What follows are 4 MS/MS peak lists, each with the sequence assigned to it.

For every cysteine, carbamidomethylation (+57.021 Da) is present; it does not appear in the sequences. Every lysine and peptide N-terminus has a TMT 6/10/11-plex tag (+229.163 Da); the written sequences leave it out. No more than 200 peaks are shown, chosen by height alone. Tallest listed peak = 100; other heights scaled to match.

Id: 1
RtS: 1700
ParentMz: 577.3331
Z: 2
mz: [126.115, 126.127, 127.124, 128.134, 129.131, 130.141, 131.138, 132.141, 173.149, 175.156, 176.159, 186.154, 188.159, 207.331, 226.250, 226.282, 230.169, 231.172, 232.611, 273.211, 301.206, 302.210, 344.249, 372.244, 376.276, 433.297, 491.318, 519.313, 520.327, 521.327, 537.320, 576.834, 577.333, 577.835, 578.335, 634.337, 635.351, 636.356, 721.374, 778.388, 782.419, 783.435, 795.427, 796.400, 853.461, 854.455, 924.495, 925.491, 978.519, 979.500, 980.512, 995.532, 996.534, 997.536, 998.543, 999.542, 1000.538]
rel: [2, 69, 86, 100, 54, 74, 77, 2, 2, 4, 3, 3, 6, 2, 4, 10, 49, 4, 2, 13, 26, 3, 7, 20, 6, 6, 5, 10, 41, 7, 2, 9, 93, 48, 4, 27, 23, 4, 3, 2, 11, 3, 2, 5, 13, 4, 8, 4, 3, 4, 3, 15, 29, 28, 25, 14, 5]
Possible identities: {"AAFN[Deamidated]SGK": "confident, 99%"}
Modifications: deamidation on N4; Bonds covered: 6 of 6; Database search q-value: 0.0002; From protein: Glyceraldehyde-3-phosphate dehydrogenase (GAPDH, P04406)
Explained peaks: [(376.276, "y1"), (433.297, "y2"), (520.327, "y3"), (635.351, "y4"), (782.419, "y5"), (853.461, "y6"), (301.206, "b1"), (372.244, "b2"), (519.313, "b3"), (634.337, "b4"), (721.374, "b5"), (778.388, "b6"), (273.211, "a1"), (344.249, "a2"), (491.318, "a3"), (577.333, "prec^2"), (230.169, "whole tag"), (126.115, "reporter ion"), (126.127, "reporter ion"), (127.124, "reporter ion"), (128.134, "reporter ion"), (129.131, "reporter ion"), (130.141, "reporter ion"), (131.138, "reporter ion"), (132.141, "reporter ion M+1"), (231.172, "whole tag M+1"), (302.210, "b1 M+1"), (521.327, "y3 M+1"), (577.835, "prec^2 M+1"), (578.335, "prec^2 M+2"), (636.356, "y4 M+1")]

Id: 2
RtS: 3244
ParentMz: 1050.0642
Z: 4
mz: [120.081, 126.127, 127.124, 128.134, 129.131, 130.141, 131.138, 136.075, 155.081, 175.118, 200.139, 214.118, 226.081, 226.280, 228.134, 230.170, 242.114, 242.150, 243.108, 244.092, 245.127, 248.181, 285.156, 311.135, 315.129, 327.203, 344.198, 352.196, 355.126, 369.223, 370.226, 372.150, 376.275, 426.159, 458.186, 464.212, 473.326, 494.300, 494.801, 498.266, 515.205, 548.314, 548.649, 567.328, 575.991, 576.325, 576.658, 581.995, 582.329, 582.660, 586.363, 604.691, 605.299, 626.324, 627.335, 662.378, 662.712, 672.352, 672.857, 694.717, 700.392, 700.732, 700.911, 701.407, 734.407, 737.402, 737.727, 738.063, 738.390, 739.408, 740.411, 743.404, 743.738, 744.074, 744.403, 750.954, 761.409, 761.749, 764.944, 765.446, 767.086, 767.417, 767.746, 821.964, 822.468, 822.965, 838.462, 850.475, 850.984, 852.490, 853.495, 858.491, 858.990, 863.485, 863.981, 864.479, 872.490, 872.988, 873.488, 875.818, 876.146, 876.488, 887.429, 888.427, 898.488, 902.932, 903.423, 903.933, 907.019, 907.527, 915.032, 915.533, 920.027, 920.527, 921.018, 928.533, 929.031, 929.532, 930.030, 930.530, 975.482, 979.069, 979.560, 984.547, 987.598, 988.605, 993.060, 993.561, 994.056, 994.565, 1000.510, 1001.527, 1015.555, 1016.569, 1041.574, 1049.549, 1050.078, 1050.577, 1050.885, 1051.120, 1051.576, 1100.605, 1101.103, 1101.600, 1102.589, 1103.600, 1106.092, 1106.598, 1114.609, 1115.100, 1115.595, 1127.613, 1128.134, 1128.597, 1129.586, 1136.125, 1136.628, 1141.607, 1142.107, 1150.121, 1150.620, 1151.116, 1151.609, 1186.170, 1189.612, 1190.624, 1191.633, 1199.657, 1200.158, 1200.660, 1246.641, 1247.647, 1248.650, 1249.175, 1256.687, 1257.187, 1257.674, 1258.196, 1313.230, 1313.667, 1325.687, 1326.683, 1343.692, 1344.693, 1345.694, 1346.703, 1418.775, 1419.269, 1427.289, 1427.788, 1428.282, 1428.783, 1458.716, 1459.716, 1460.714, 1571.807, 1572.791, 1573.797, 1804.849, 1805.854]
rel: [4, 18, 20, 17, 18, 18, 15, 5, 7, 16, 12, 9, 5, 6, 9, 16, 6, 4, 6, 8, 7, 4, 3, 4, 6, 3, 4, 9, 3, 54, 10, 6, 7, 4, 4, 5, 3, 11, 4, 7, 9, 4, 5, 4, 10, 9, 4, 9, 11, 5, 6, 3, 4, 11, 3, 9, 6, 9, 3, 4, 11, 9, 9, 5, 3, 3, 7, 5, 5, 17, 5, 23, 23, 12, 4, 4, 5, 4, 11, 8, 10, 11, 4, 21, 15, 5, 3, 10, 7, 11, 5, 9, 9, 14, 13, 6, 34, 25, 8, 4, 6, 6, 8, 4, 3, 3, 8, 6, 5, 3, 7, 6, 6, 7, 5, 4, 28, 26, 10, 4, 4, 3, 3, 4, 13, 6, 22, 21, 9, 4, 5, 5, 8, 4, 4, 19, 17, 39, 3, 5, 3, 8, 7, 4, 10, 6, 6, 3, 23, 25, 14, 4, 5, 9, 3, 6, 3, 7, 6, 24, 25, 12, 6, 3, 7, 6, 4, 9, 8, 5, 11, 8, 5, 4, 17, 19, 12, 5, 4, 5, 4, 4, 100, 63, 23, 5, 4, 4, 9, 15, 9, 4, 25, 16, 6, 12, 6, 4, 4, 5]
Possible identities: {"KREDAITQQNTIQNEAVNLLDPGSSYLLQEPPR isolated at M+1": "confident, 99%"}
Modifications: only the fixed ones; Bonds covered: 26 of 32; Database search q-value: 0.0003; From protein: PRKC apoptosis WT1 regulator protein (PAWR, Q96IZ0)
Explained peaks: [(175.118, "y1"), (369.223, "y3"), (498.266, "y4"), (626.324, "y5"), (739.408, "y6"), (852.490, "y7"), (1015.555, "y8"), (1102.589, "y9"), (1189.612, "y10"), (1246.641, "y11"), (1343.692, "y12"), (672.352, "y12^2"), (1458.716, "y13"), (1571.807, "y14"), (987.598, "b4"), (494.300, "b4^2"), (586.363, "b6^2"), (700.911, "b8^2"), (764.944, "b9^2"), (821.964, "b10^2"), (548.314, "b10^3"), (872.490, "b11^2"), (581.995, "b11^3"), (929.031, "b12^2"), (993.060, "b13^2"), (662.378, "b13^3"), (700.392, "b14^3"), (1114.609, "b15^2"), (743.404, "b15^3"), (1150.121, "b16^2"), (767.086, "b16^3"), (1199.657, "b17^2"), (1256.687, "b18^2"), (1313.230, "b19^2"), (875.818, "b19^3"), (1427.289, "b21^2"), (352.196, "y3-17"), (1325.687, "y12-18"), (863.485, "b11-18^2"), (920.027, "b12-18^2"), (984.547, "b13-17^2"), (1041.574, "b14-17^2"), (1106.092, "b15-17^2"), (1141.607, "b16-17^2"), (1418.775, "b21-17^2"), (155.081, "internal PG"), (200.139, "internal NL-28"), (214.118, "internal VN"), (226.081, "internal NE-18"), (228.134, "internal NL"), (242.114, "internal PGS"), (242.150, "internal IQ"), (243.108, "internal QN"), (244.092, "internal NE"), (285.156, "internal AVN"), (315.129, "internal NEA"), (327.203, "internal VNL"), (372.150, "internal QNE"), (136.075, "immonium Y"), (230.170, "whole tag"), (126.127, "reporter ion"), (127.124, "reporter ion"), (128.134, "reporter ion"), (129.131, "reporter ion"), (130.141, "reporter ion"), (131.138, "reporter ion"), (370.226, "y3 M+1"), (494.801, "b4^2 M+1"), (548.649, "b10^3 M+1"), (582.329, "b11^3 M+1"), (582.660, "b11^3 M+2"), (662.712, "b13^3 M+1"), (672.857, "y12^2 M+1"), (700.732, "b14^3 M+1"), (701.407, "b8^2 M+1"), (740.411, "y6 M+1"), (743.738, "b15^3 M+1"), (744.074, "b15^3 M+2"), (744.403, "b15^3 M+3"), (765.446, "b9^2 M+1"), (767.417, "b16^3 M+1"), (767.746, "b16^3 M+2"), (822.468, "b10^2 M+1"), (822.965, "b10^2 M+2"), (853.495, "y7 M+1"), (863.981, "b11-18^2 M+1"), (864.479, "b11-18^2 M+2"), (872.988, "b11^2 M+1"), (873.488, "b11^2 M+2"), (876.146, "b19^3 M+1"), (920.527, "b12-18^2 M+1"), (929.532, "b12^2 M+1"), (930.030, "b12^2 M+2"), (930.530, "b12^2 M+3"), (988.605, "b4 M+1"), (993.561, "b13^2 M+1"), (994.056, "b13^2 M+2"), (994.565, "b13^2 M+3"), (1103.600, "y9 M+1"), (1106.598, "b15-17^2 M+1"), (1142.107, "b16-17^2 M+1"), (1150.620, "b16^2 M+1"), (1151.116, "b16^2 M+2"), (1151.609, "b16^2 M+3"), (1190.624, "y10 M+1"), (1191.633, "y10 M+2"), (1200.158, "b17^2 M+1"), (1200.660, "b17^2 M+2"), (1247.647, "y11 M+1"), (1248.650, "y11 M+2"), (1257.187, "b18^2 M+1"), (1326.683, "y12-18 M+1"), (1344.693, "y12 M+1"), (1345.694, "y12 M+2"), (1346.703, "y12 M+3"), (1419.269, "b21-17^2 M+1"), (1427.788, "b21^2 M+1"), (1428.282, "b21^2 M+2"), (1428.783, "b21^2 M+3"), (1459.716, "y13 M+1"), (1460.714, "y13 M+2")]

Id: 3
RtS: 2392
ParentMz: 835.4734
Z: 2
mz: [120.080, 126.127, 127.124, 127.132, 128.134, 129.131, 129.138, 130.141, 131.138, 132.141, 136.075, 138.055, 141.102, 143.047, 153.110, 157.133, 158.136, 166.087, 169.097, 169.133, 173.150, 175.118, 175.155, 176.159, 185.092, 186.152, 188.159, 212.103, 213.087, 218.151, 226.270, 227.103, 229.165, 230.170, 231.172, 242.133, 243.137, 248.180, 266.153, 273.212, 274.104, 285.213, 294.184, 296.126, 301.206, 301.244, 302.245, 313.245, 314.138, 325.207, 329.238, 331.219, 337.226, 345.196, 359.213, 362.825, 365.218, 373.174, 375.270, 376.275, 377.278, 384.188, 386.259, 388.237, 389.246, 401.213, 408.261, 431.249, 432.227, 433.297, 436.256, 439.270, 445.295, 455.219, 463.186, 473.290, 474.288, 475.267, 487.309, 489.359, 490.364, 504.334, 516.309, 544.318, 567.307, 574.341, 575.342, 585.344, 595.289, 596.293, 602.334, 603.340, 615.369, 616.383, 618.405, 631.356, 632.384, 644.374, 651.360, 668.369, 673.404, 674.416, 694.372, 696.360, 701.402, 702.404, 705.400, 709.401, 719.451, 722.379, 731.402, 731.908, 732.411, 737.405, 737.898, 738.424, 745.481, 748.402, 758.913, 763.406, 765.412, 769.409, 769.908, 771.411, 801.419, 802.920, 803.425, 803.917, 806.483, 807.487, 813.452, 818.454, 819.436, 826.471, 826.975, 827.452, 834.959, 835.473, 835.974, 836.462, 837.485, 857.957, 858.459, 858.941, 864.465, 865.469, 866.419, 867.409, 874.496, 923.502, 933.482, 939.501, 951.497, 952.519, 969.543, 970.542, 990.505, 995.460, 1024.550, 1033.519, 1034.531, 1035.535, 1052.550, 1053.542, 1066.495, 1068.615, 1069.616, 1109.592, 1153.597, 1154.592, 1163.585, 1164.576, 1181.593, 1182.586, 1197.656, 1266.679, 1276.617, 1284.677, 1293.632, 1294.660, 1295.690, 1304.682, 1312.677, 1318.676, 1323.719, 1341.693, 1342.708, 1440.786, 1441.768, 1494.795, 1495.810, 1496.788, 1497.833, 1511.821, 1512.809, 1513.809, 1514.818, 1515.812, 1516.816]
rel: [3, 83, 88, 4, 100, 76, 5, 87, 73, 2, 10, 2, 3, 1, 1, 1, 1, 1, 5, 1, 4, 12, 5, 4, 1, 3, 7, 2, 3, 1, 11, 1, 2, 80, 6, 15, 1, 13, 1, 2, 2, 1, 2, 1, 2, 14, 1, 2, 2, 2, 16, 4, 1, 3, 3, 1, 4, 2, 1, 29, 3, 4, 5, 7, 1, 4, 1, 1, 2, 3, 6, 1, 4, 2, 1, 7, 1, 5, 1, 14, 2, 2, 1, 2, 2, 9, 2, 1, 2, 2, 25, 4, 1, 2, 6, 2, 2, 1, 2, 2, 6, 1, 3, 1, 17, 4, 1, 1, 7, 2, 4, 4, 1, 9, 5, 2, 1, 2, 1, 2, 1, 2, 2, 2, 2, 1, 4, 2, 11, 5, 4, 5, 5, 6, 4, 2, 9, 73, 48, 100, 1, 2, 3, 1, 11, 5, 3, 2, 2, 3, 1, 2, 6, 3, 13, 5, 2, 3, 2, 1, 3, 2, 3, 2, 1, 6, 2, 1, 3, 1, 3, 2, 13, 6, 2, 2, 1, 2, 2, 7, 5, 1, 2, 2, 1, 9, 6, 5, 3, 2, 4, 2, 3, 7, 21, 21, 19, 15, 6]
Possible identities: {"VGSEVYSTEIK": "confident, 99%"}
Modifications: only the fixed ones; Bonds covered: 10 of 10; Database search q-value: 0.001; From protein: RuvB-like 1 (RUVBL1, Q9Y265)
Explained peaks: [(376.275, "y1"), (489.359, "y2"), (618.405, "y3"), (719.451, "y4"), (806.483, "y5"), (969.543, "y6"), (1068.615, "y7"), (1197.656, "y8"), (1284.677, "y9"), (1341.693, "y10"), (329.238, "b1"), (386.259, "b2"), (473.290, "b3"), (602.334, "b4"), (701.402, "b5"), (864.465, "b6"), (951.497, "b7"), (1052.550, "b8"), (1181.593, "b9"), (1294.660, "b10"), (952.519, "y6-17"), (1266.679, "y9-18"), (933.482, "b7-18"), (1034.531, "b8-18"), (1163.585, "b9-18"), (301.244, "a1"), (445.295, "a3"), (574.341, "a4"), (673.404, "a5"), (923.502, "a7"), (1024.550, "a8"), (1153.597, "a9"), (826.471, "prec-18^2"), (835.473, "prec^2"), (274.104, "internal GSE"), (373.174, "internal GSEV"), (136.075, "immonium Y"), (230.170, "whole tag"), (126.127, "reporter ion"), (127.124, "reporter ion"), (127.132, "reporter ion"), (128.134, "reporter ion"), (129.131, "reporter ion"), (129.138, "reporter ion"), (130.141, "reporter ion"), (131.138, "reporter ion"), (132.141, "reporter ion M+1"), (231.172, "whole tag M+1"), (302.245, "a1 M+1"), (377.278, "y1 M+1"), (490.364, "y2 M+1"), (575.342, "a4 M+1"), (603.340, "b4 M+1"), (702.404, "b5 M+1"), (807.487, "y5 M+1"), (826.975, "prec-18^2 M+1"), (835.974, "prec^2 M+1"), (865.469, "b6 M+1"), (970.542, "y6 M+1"), (1035.535, "b8-18 M+1"), (1069.616, "y7 M+1"), (1154.592, "a9 M+1"), (1182.586, "b9 M+1"), (1342.708, "y10 M+1")]

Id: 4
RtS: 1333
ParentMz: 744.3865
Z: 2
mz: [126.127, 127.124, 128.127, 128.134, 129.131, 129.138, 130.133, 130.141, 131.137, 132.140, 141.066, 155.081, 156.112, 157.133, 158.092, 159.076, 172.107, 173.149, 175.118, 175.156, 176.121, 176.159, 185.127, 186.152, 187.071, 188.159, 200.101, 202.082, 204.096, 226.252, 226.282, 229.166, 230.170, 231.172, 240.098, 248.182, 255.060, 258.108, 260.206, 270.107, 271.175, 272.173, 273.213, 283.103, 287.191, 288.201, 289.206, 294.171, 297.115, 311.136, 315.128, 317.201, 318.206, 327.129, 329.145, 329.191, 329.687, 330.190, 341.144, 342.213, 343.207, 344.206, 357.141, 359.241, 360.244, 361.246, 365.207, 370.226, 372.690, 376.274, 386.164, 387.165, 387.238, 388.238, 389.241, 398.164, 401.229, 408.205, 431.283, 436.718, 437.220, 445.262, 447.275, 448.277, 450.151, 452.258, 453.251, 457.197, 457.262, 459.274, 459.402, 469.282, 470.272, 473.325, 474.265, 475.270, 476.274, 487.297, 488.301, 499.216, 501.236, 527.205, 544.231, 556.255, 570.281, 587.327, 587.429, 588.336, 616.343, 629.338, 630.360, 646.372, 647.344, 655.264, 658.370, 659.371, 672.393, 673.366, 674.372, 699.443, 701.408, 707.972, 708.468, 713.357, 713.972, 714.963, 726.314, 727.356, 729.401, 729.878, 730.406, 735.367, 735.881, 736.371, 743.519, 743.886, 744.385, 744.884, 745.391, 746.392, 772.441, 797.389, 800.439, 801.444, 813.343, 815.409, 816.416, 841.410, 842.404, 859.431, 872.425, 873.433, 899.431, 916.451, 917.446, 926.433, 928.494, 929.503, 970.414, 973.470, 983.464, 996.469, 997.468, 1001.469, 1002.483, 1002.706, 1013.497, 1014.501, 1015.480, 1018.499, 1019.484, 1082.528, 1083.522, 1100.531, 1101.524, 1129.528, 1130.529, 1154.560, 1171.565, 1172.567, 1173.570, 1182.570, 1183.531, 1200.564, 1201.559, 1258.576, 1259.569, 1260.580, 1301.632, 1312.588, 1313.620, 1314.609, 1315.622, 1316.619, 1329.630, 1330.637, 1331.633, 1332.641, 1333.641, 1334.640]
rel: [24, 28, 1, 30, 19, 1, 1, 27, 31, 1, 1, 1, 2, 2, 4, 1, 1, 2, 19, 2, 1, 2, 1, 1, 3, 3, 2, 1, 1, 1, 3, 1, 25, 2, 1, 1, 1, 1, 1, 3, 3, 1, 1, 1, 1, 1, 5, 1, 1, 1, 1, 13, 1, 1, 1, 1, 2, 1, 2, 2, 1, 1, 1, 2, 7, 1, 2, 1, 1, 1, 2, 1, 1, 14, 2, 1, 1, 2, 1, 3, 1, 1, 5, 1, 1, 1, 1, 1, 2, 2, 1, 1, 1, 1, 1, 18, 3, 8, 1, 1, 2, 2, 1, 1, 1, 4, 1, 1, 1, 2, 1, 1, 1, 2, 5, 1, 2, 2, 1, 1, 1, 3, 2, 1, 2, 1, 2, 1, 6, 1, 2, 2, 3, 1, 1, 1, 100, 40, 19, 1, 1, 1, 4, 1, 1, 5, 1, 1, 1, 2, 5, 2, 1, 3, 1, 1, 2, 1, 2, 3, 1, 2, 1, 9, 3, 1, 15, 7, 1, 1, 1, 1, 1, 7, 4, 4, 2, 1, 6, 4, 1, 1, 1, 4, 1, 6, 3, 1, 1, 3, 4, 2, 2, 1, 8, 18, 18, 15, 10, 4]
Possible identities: {"SASPGDAGEQAIR": "confident, 99%"}
Modifications: only the fixed ones; Bonds covered: 11 of 12; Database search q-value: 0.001; From protein: Vinculin (VCL, P18206)
Explained peaks: [(175.118, "y1"), (288.201, "y2"), (359.241, "y3"), (487.297, "y4"), (616.343, "y5"), (673.366, "y6"), (859.431, "y8"), (916.451, "y9"), (1013.497, "y10"), (1100.531, "y11"), (1171.565, "y12"), (317.201, "b1"), (388.238, "b2"), (475.270, "b3"), (629.338, "b5"), (815.409, "b7"), (872.425, "b8"), (1001.469, "b9"), (1129.528, "b10"), (1200.564, "b11"), (158.092, "y1-17"), (271.175, "y2-17"), (342.213, "y3-17"), (470.272, "y4-17"), (841.410, "y8-18"), (842.404, "y8-17"), (996.469, "y10-17"), (1082.528, "y11-18"), (370.226, "b2-18"), (457.262, "b3-18"), (797.389, "b7-18"), (983.464, "b9-18"), (1183.531, "b11-17"), (289.206, "a1"), (360.244, "a2"), (447.275, "a3"), (973.470, "a9"), (1172.567, "a11"), (744.385, "prec^2"), (141.066, "internal AS-18"), (155.081, "internal PG"), (157.133, "internal AI-28"), (159.076, "internal AS"), (172.107, "internal QA-28"), (185.127, "internal AI"), (187.071, "internal DA"), (200.101, "internal QA"), (240.098, "internal EQ-18"), (258.108, "internal EQ"), (270.107, "internal PGD"), (311.136, "internal EQA-18"), (315.128, "internal GEQ"), (329.145, "internal EQA"), (341.144, "internal PGDA"), (357.141, "internal SPGD"), (386.164, "internal AGEQ"), (398.164, "internal PGDAG"), (527.205, "internal PGDAGE"), (230.170, "whole tag"), (126.127, "reporter ion"), (127.124, "reporter ion"), (128.127, "reporter ion"), (128.134, "reporter ion"), (129.131, "reporter ion"), (129.138, "reporter ion"), (130.133, "reporter ion"), (130.141, "reporter ion"), (131.137, "reporter ion"), (132.140, "reporter ion M+1"), (176.121, "y1 M+1"), (231.172, "whole tag M+1"), (318.206, "b1 M+1"), (361.246, "a2 M+1"), (387.165, "internal AGEQ M+1"), (389.241, "b2 M+1"), (448.277, "a3 M+1"), (476.274, "b3 M+1"), (488.301, "y4 M+1"), (674.372, "y6 M+1"), (744.884, "prec^2 M+1"), (745.391, "prec^2 M+2"), (816.416, "b7 M+1"), (873.433, "b8 M+1"), (917.446, "y9 M+1"), (997.468, "y10-17 M+1"), (1014.501, "y10 M+1"), (1083.522, "y11-18 M+1"), (1130.529, "b10 M+1"), (1173.570, "a11 M+1"), (1201.559, "b11 M+1")]

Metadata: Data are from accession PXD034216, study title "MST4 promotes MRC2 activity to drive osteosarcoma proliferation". Sampled organism(s): Homo sapiens. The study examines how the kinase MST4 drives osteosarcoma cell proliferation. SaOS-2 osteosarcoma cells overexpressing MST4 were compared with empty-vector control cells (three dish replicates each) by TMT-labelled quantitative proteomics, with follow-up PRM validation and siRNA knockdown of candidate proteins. Sample details: strain: SaOS-2; material: osteosarcoma cells; tmt mix: MST4 overexpression and empty vector control, three replicates each. Protein cleavage by trypsin. MS2 spectra: HCD, acquired on Orbitrap Fusion.